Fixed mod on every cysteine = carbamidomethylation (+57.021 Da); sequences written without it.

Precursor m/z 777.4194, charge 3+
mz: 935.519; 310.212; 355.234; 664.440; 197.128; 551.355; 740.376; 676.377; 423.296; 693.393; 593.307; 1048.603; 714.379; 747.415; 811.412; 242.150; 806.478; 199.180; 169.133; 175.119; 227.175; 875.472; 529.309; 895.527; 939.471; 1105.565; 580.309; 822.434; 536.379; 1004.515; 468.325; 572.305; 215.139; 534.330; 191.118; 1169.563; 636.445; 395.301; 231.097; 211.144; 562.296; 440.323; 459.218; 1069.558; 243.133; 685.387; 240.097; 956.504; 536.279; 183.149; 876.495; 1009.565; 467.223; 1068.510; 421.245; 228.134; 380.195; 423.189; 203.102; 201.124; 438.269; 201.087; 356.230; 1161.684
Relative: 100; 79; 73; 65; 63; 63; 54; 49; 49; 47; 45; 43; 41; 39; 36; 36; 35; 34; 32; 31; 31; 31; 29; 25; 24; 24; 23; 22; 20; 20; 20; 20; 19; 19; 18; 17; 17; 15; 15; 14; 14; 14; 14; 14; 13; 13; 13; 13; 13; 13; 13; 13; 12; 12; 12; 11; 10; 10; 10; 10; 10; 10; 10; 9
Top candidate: IEHSLLLEILTEQAFGTM[Oxidation]IR (confidence 0.99)
Elemental formula: C104H172N26O32S; Theoretical neutral mass: 2329.2352 Da; Precursor mass error: +0.5 ppm; Intensity explained: 44%; Species: Cupriavidus metallidurans; Order not fixed by the main ion series: I1-E2, G16-I19
Matched peaks:
y1	175.119
y5	593.307
y6	740.376
y7	811.412
y8	939.471
y9	1068.510
y10	1169.563
b2	243.133
b3	380.195
b4	467.223
b5	580.309
b6	693.393
b7	806.478
b8	935.519
b9	1048.603
b10	1161.684
y5-CH4SO	529.309
y6-CH4SO	676.377
y7-CH4SO	747.415
y8-CH4SO	875.472
y9-CH4SO	1004.515
y10-CH4SO	1105.565
b5-H2O	562.296
b19-H2O++	1069.558
a2	215.139

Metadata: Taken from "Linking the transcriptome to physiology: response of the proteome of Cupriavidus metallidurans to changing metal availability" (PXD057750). Species: Cupriavidus metallidurans CH34. The sample: medium: Tris-buffered mineral salt medium with sodium gluconate. Digestion enzyme: trypsin. The instrument in this experiment was Orbitrap Exploris 480; ions were fragmented by HCD.